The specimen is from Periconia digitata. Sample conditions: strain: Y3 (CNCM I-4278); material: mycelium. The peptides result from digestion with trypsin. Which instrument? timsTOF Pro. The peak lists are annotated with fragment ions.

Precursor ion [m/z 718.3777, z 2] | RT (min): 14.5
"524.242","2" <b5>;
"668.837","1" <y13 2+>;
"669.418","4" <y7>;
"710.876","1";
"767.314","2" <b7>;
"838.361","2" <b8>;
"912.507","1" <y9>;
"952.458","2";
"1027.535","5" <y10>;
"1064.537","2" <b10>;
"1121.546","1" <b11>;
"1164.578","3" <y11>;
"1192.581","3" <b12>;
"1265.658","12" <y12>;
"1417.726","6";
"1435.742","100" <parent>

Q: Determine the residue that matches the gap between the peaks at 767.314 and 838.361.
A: It works out to 71.047, which fits alanine (A) (residue mass 71.037).

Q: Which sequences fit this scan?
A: VATHDQDALLGAPK
Assignment confidence: 99%

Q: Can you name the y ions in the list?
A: y7, y9, y10, y11, y12 and y13.